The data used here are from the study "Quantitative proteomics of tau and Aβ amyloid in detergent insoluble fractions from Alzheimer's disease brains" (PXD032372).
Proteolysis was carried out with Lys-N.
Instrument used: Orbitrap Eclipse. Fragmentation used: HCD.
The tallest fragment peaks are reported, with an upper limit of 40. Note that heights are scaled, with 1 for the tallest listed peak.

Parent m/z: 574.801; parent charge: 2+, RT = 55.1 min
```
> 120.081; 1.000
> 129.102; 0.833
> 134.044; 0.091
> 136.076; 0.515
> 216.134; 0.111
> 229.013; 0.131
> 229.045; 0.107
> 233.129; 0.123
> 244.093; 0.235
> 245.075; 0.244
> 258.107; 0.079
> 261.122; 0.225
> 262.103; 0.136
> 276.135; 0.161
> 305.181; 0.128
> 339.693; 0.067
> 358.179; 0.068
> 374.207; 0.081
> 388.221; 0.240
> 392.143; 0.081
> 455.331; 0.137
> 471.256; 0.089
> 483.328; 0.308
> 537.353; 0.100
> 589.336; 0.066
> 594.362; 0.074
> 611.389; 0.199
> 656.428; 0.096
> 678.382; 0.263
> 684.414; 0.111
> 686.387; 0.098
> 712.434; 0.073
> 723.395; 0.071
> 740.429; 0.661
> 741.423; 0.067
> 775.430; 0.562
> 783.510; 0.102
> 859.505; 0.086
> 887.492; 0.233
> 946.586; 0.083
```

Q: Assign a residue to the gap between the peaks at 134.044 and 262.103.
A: A difference of 128.059 is observed; it matches glutamine (Q), residue mass 128.059.

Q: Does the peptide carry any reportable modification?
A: No modifications to list.

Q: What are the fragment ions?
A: 134.044 = y1 +D; 262.103 = y2 +Q; 483.328 = b5; 611.389 = b6 +Q; 740.429 = b7 +E; 887.492 = b8 +F; 244.093 = y2-H2O; 245.075 = y2-NH3; 392.143 = y3-NH3; 594.362 = b6-NH3; 455.331 = a5; 712.434 = a7; 859.505 = a8; 258.107 = internal QE; 276.135 = internal FQ; 120.081 = imm(F)

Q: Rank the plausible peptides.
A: KLAGIQEFQD (99%)
Probably co-isolated: KVKITVNYPPYISKA (3+, m/z 574.34): 305.181 = y3; 678.382 = y6; 775.430 = y7; 783.510 = b7